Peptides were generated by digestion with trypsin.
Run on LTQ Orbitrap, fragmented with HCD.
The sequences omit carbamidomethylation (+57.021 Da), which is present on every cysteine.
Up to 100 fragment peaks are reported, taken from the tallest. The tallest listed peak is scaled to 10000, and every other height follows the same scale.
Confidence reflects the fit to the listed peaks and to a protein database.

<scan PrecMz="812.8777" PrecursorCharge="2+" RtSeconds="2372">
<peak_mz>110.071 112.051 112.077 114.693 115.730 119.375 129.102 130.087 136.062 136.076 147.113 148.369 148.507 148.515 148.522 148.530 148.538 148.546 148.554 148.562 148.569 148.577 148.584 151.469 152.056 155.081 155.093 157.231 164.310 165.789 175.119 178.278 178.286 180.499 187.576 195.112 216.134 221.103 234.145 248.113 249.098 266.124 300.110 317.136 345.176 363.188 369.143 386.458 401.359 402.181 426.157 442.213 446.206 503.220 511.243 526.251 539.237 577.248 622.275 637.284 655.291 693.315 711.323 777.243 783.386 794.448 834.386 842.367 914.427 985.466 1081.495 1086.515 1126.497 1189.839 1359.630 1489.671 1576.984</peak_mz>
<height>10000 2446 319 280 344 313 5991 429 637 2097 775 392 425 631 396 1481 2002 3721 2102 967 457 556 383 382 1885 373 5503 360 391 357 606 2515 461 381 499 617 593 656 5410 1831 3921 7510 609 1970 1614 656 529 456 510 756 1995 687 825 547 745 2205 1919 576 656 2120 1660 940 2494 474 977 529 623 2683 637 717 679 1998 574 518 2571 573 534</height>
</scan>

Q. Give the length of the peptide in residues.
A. It contains 13 residues.

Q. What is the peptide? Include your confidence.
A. {"HQCITAMKEYESK": "99%"}

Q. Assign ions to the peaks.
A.
110.071 → imm. H
129.102 → y1-H2O
130.087 → y1-NH3
136.076 → imm. Y
147.113 → y1
216.134 → y2-H2O
234.145 → y2
248.113 → b2-H2O
249.098 → b2-NH3
266.124 → b2
345.176 → y3-H2O
363.188 → y3
402.181 → internal-QCI
426.157 → b3
446.206 → internal-CITA
511.243 → a4
526.251 → y4
539.237 → b4
622.275 → b5-H2O
637.284 → y5-H2O
655.291 → y5
693.315 → b6-H2O
711.323 → b6
783.386 → y6
842.367 → b7
914.427 → y7
985.466 → y8
1081.495 → b9-H2O
1086.515 → y9
1359.630 → y11

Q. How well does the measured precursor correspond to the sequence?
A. Referenced to the computed m/z of 812.8765, the error is +1.4 ppm.

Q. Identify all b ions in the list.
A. b2, b3, b4, b6 and b7.

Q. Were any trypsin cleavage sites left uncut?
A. 1, C-terminal to K8.

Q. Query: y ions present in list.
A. y1, y2, y3, y4, y5, y6, y7, y8, y9 and y11.